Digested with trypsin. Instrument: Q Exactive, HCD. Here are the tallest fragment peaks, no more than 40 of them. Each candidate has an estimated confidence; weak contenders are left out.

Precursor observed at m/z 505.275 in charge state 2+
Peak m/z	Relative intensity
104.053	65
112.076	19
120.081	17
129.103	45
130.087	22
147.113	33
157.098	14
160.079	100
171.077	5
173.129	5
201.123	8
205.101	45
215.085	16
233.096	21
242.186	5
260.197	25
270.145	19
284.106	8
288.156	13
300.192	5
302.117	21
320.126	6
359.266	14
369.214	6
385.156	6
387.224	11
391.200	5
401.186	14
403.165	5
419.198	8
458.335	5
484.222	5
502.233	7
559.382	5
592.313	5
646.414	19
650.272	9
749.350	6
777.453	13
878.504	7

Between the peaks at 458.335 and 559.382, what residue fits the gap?
Measured gap 101.047 versus residue mass 101.048: a match to threonine (T).

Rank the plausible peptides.
MTMSTVVLK (prob. 0.99)

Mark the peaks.
104.053 immonium M, 129.103 y1-18, 130.087 y1-17, 147.113 y1, 173.129 internal TV-28, 201.123 internal TV, 205.101 a2, 215.085 b2-18, 233.096 b2, 242.186 y2-18, 260.197 y2, 270.145 internal STV-18, 288.156 internal STV, 300.192 internal TVV, 302.117 internal TMS-18, 320.126 internal TMS, 359.266 y3, 387.224 internal STVV, 419.198 internal MSTV, 458.335 y4, 559.382 y5, 646.414 y6, 777.453 y7, 878.504 y8

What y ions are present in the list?
y1, y2, y3, y4, y5, y6, y7 and y8.

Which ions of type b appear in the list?
b2.